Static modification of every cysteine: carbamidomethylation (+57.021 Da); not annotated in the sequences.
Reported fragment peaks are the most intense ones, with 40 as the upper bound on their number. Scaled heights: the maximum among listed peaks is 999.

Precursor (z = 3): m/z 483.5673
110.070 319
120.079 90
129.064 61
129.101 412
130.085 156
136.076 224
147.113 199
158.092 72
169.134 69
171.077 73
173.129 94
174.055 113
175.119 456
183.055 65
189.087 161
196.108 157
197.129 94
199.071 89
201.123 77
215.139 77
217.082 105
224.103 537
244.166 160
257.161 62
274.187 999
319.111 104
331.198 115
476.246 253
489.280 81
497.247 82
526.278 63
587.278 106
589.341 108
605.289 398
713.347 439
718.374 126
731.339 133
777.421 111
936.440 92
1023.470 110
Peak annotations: 274.19 is y2, 175.12 is y1, 605.29 is y5, 476.25 is y4, 718.37 is y6, 587.28 is y5-H2O, 158.09 is y1-NH3, 257.16 is y2-NH3
Peptide matches:
1. AKEDASEIESDVR - high
Modified residues: none; Chemical formula: C58H97N17O26; Calculated mass: 1447.6791 Da; Precursor error: +0.7 ppm; Backbone bonds with an ion: 5 of 12; Observed mass: 1447.680 Da; Residues whose order the peaks leave open: A1-E7, S10-D11

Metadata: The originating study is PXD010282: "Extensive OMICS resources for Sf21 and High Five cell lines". Species listed for the study: Spodoptera frugiperda and Trichoplusia ni. Recorded for this sample: strain: Sf21; material: cells; extract: tryptic peptides, high pH reversed-phase prefractionated; method: MaxQuant Andromeda peak list, HCD FTMS. Proteolysis: trypsin. Charge deconvolution was applied to those fragments whose charge was readable.